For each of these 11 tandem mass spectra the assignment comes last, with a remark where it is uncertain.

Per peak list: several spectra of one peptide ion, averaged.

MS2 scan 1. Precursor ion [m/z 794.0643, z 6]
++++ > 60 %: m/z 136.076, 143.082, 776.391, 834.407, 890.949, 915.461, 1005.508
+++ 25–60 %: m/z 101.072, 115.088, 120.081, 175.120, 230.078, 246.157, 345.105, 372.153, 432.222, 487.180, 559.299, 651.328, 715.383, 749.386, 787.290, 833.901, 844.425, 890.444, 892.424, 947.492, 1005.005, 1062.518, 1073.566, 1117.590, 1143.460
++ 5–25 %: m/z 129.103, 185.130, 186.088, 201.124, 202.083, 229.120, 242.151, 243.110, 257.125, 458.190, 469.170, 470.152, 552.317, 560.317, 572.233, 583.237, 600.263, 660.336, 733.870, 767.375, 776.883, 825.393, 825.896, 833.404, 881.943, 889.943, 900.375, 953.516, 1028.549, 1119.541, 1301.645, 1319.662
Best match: TVHC(+57.02)C(+57.02)ELQDILQN(+0.98)QYSALITNIGKGDHTTFVKPNIPATGEFK
Confidence: less likely, 30%
Competing matches: TVHC(+57.02)C(+57.02)ELQDILQNQYSALITN(+0.98)IGKGDHTTFVKPNIPATGEFK, less likely, 25%
Ion assignments (first sequence): {"immonium Q": 101.07, "immonium F": 120.08, "y1-H2O": 129.10, "immonium Y": 136.08, "b2": 201.12, "b9++": 572.23, "y20+++": 715.38, "y7": 749.39, "b6": 787.29, "b7": 900.38, "y10": 1073.57, "b9": 1143.46}

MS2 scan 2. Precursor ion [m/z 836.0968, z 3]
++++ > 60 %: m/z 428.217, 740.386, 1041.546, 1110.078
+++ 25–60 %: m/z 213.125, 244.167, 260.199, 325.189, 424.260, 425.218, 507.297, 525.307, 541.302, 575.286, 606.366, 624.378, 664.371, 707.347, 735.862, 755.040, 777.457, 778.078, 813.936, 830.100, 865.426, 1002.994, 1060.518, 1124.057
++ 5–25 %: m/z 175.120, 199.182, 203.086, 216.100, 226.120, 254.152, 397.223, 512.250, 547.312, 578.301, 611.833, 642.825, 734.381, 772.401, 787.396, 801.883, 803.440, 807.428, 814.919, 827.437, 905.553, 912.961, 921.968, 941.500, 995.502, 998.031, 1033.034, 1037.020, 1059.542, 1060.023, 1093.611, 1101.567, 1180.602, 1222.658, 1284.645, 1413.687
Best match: SSIHSYRGPGLEEGMKIFQELK
Confidence: almost certain, 99%
Competing matches: n/a
Matched intensity: 51%
Ion assignments: {"y2": 260.20, "internal GPGL": 325.19, "a4": 397.22, "b4": 425.22, "b5": 512.25, "y9++": 547.31, "b11++": 578.30, "y10++": 611.83, "b12++": 642.83, "y5": 664.37, "b13++": 707.35, "b14++": 735.86, "y19+++": 740.39, "y6": 777.46, "y20+++": 778.08, "prec-H2O+++": 830.10, "b16++": 865.43, "y7": 905.55, "b17-H2O++": 912.96, "b17++": 921.97, "b18++": 995.50, "y17++": 998.03, "y18-NH3++": 1033.03, "y18++": 1041.55, "b19++": 1059.54, "y9": 1093.61, "y19-NH3++": 1101.57, "y19++": 1110.08, "b20++": 1124.06, "b21++": 1180.60, "y10": 1222.66, "b12": 1284.65, "b13": 1413.69}

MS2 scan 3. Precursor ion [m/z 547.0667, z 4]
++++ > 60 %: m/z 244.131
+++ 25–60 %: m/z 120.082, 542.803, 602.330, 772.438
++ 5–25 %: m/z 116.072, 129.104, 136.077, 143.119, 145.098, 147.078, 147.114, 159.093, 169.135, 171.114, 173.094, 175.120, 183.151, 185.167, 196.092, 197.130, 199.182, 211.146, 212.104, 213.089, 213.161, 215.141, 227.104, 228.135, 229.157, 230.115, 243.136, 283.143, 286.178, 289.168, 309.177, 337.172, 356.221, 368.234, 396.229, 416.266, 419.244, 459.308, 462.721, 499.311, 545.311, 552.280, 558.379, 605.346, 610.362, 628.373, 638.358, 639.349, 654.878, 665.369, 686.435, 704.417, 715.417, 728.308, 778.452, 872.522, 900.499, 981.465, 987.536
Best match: TAIHELIVVDATLRDLIHR
Confidence: highly likely, 90%
Competing matches: n/a
Matched intensity: 17%
Ion assignments: {"a2": 145.10, "b2": 173.09, "y1": 175.12, "b3": 286.18, "internal ELI": 356.22, "b5": 552.28, "y10++": 605.35, "y11++": 654.88, "b6": 665.37, "y12++": 704.42, "b7": 778.45}

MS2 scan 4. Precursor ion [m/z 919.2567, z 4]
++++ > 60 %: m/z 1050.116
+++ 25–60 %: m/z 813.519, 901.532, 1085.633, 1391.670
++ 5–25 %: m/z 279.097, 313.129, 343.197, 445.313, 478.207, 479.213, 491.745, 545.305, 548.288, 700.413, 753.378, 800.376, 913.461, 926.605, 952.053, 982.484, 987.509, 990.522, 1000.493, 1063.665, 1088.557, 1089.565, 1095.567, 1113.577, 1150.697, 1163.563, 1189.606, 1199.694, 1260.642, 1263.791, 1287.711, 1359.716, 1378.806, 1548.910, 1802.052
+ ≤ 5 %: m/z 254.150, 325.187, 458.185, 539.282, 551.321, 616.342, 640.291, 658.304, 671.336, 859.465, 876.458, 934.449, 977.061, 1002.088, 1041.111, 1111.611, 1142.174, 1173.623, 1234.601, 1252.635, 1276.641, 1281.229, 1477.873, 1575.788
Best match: TQLPSGSELSLYDIAPVTPGVAVDLSHIPTAVKIKG
Confidence: almost certain, 99%
Competing matches: n/a
Matched intensity: 74%
Ion assignments: {"internal PGV": 254.15, "internal YD": 279.10, "b3-H2O": 325.19, "b3": 343.20, "y4": 445.31, "internal PSGSE": 458.19, "internal SLYD": 479.21, "internal PGVAVD": 539.28, "internal PVTPGV": 551.32, "b7": 671.34, "y21+++": 700.41, "b8": 800.38, "y8": 813.52, "y18++": 901.53, "b9": 913.46, "y9": 926.61, "y19++": 952.05, "b10-H2O": 982.48, "b10": 1000.49, "y21-H2O++": 1041.11, "y21++": 1050.12, "y10": 1063.67, "y22++": 1085.63, "b11-H2O": 1095.57, "b11": 1113.58, "y23++": 1142.17, "y11": 1150.70, "y24++": 1199.69, "b12": 1276.64, "y25++": 1281.23, "y13": 1378.81, "b13": 1391.67, "y14": 1477.87, "y15": 1548.91, "b15": 1575.79, "y18": 1802.05}

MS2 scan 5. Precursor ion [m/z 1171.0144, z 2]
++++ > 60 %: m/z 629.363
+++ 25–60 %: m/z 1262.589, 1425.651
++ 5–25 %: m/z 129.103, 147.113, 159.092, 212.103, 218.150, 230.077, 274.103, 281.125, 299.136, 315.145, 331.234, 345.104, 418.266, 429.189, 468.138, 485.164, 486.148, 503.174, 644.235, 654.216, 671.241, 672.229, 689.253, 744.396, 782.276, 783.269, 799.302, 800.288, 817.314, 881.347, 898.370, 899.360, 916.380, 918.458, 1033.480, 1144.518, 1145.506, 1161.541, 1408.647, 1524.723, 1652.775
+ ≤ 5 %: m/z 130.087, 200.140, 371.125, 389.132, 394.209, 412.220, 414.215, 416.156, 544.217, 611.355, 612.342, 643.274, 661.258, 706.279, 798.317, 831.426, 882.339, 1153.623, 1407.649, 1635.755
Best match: TGDN(+0.98)NWQVYTQDSSDPNSIAK
Confidence: highly likely, 95%
Competing matches: n/a
Matched intensity: 89%
Ion assignments: {"y1-H2O": 129.10, "y1-NH3": 130.09, "y1": 147.11, "immonium W": 159.09, "y2-H2O": 200.14, "internal PN": 212.10, "y2": 218.15, "internal N(+0.98)N": 230.08, "b3": 274.10, "internal PNS-H2O": 281.13, "internal PNS": 299.14, "internal WQ": 315.15, "y3": 331.23, "internal DN(+0.98)N": 345.10, "b4-H2O": 371.13, "b4": 389.13, "internal PNSI": 412.22, "internal WQV": 414.22, "internal N(+0.98)NW": 416.16, "y4": 418.27, "internal NWQ": 429.19, "b5-H2O": 485.16, "b5-NH3": 486.15, "b5": 503.17, "internal N(+0.98)NWQ": 544.22, "y6-H2O": 611.36, "y6-NH3": 612.34, "y6": 629.36, "a6": 661.26, "b6-H2O": 671.24, "b6-NH3": 672.23, "b6": 689.25, "y7": 744.40, "b7-H2O": 799.30, "b7-NH3": 800.29, "b7": 817.31, "y8": 831.43, "b8-H2O": 898.37, "b8-NH3": 899.36, "b8": 916.38, "y9": 918.46, "y10": 1033.48, "y11-NH3": 1144.52, "y11-NH3 13C": 1145.51, "y11": 1161.54, "y12": 1262.59, "y13-H2O": 1407.65, "y13-H2O 13C": 1408.65, "y13": 1425.65, "y14": 1524.72, "y15-NH3": 1635.76, "y15": 1652.78}

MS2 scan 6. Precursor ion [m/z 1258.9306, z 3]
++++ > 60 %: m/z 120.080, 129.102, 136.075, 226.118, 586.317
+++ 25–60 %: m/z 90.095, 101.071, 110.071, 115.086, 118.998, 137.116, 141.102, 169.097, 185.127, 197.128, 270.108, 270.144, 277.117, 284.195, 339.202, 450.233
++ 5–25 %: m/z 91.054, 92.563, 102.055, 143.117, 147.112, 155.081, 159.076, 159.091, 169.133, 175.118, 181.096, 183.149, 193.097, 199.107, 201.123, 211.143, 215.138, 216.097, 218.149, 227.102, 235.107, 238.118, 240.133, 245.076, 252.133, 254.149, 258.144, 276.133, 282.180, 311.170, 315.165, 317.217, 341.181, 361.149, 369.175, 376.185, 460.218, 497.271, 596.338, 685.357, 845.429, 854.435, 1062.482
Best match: TGVGYPQLSAVIECADAAHGLGGMIVSDGGC(+57.02)TTPGDVAK
Confidence: about even, 60%
Competing matches: n/a
Ion assignments: {"immonium Q": 101.07, "immonium E": 102.06, "immonium H": 110.07, "y1-H2O": 129.10, "immonium Y": 136.08, "y1": 147.11, "b2": 159.08, "y2-NH3": 201.12, "y2": 218.15, "b3-H2O": 240.13, "b3": 258.14, "internal PGD": 270.11, "internal AVI": 284.20, "b4": 315.17, "y3": 317.22, "internal PQL": 339.20, "internal PGDV": 369.18, "b5-H2O": 460.22, "internal PQLSA": 497.27, "y6": 586.32, "internal PQLSAV": 596.34, "y11": 1062.48}

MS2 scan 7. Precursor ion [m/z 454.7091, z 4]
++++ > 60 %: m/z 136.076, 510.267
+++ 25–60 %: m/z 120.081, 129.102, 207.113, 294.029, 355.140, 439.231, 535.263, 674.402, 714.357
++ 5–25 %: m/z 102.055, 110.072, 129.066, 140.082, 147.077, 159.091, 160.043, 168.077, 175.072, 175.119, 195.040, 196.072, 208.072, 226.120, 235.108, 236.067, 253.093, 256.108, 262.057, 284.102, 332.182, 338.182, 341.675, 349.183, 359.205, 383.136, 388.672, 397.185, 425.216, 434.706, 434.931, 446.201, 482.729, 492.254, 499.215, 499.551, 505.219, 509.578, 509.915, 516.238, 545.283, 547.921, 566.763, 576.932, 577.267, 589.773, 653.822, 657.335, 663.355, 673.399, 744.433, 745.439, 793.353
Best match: SSDGYKDVDADKWSSR
Confidence: almost certain, 99%
Competing matches: n/a
Matched intensity: 23%
Ion assignments: {"immonium Y": 136.08, "a2": 147.08, "immonium W": 159.09, "b2": 175.07, "y1": 175.12, "y5++": 332.18, "y3": 349.18, "y7++": 425.22, "y8++": 482.73, "y13+++": 509.58, "y13+++ 13C": 509.92, "y4": 535.26, "y15+++": 576.93, "y15+++ 13C": 577.27, "y10++": 589.77, "y11++": 653.82, "y5": 663.36}

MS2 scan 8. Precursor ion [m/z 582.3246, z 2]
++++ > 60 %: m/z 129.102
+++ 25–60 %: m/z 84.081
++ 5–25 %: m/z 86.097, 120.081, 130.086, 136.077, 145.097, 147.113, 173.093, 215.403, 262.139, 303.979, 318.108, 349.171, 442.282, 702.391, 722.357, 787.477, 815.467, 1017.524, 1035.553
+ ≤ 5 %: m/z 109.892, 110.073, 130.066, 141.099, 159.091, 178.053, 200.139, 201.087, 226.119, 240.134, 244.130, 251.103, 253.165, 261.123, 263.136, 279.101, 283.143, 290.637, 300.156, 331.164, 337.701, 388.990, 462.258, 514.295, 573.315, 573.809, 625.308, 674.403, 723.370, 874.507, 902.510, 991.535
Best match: TALRPYLSDK
Confidence: almost certain, 99%
Competing matches: n/a
Matched intensity: 77%
Ion assignments: {"immonium K-NH3": 84.08, "immonium L/I": 86.10, "y1-H2O": 129.10, "y1-NH3": 130.09, "immonium Y": 136.08, "a2": 145.10, "y1": 147.11, "b2": 173.09, "y2-H2O": 244.13, "internal PY": 261.12, "y2": 262.14, "y3-H2O": 331.16, "y3": 349.17, "b4": 442.28, "y4": 462.26, "prec-H2O++": 573.32, "prec-NH3++": 573.81, "y5": 625.31, "a6": 674.40, "b6": 702.39, "y6": 722.36, "y6 13C": 723.37, "a7": 787.48, "b7": 815.47, "a8": 874.51, "b8": 902.51, "y8": 991.54, "b9": 1017.52}

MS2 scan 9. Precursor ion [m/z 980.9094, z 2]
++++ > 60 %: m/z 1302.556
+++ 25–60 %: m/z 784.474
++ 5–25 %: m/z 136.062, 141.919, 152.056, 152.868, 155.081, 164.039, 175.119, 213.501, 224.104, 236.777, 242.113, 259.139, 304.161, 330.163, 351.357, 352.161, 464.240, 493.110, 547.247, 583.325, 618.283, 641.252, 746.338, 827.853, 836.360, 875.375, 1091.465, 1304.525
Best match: SSDPGSQPNSEEQAGGEER
Confidence: almost certain, 99%
Competing matches: n/a
Matched intensity: 61%
Ion assignments: {"internal PG": 155.08, "y1": 175.12, "internal PGS-H2O": 224.10, "internal PGS": 242.11, "y2": 304.16, "y5": 547.25, "y6": 618.28, "b7-H2O": 641.25, "y7": 746.34, "y16-NH3++": 827.85, "y16++": 836.36, "y8": 875.38, "y10": 1091.47, "y12": 1302.56}

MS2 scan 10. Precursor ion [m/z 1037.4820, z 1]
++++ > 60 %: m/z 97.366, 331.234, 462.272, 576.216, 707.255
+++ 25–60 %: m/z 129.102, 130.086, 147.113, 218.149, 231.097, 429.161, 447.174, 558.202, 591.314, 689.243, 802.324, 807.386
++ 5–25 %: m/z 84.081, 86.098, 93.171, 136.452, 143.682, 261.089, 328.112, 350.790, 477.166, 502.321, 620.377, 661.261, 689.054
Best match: TESEEMLAK
Confidence: almost certain, 99%
Competing matches: n/a
Matched intensity: 74%
Ion assignments: {"immonium K-NH3": 84.08, "immonium L/I": 86.10, "y1-H2O": 129.10, "y1": 147.11, "y2": 218.15, "b2": 231.10, "internal EM": 261.09, "y3": 331.23, "b4-H2O": 429.16, "b4": 447.17, "y4": 462.27, "internal SEEM": 477.17, "b5-H2O": 558.20, "b5": 576.22, "y5": 591.31, "b6-H2O": 689.24, "b6": 707.26, "b7-H2O": 802.32, "y7": 807.39}

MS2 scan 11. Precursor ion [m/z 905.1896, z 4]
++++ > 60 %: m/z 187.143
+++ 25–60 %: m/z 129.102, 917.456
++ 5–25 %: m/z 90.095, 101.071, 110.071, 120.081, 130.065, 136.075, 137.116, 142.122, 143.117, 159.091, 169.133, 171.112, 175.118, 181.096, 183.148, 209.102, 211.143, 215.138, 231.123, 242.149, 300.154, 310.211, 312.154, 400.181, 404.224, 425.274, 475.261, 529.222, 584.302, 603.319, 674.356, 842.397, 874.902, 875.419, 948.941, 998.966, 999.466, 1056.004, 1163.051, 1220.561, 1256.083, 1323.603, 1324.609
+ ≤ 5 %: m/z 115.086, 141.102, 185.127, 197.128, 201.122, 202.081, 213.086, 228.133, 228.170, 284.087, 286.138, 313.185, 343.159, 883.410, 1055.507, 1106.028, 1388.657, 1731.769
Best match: TLNDAVEVKHADNTLTFGPRDGYADGWAQAGTAR
Confidence: almost certain, 99%
Competing matches: n/a
Matched intensity: 72%
Ion assignments: {"immonium Q": 101.07, "immonium H": 110.07, "immonium F": 120.08, "immonium Y": 136.08, "internal AV-CO": 143.12, "immonium W": 159.09, "internal AV": 171.11, "y1": 175.12, "a2": 187.14, "b2-H2O": 197.13, "internal HA": 209.10, "b2": 215.14, "internal LN": 228.13, "internal VK": 228.17, "internal DAV": 286.14, "internal AVE": 300.15, "b3-NH3": 312.15, "internal LND": 343.16, "internal NDAV": 400.18, "y4": 404.22, "y5": 475.26, "y6": 603.32, "y7": 674.36, "y17++": 874.90, "y17++ 13C": 875.42, "y25+++": 883.41, "y9": 917.46, "y19++": 998.97, "y19++ 13C": 999.47, "y20++": 1055.51, "y20++ 13C": 1056.00, "y21++": 1106.03, "y22++": 1163.05, "y23++": 1220.56, "y24++": 1256.08, "y13": 1323.60, "y25++": 1324.61, "y26++": 1388.66, "y17-NH3": 1731.77}

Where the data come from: Organism(s): Escherichia coli. Fragmentation mode: HCD.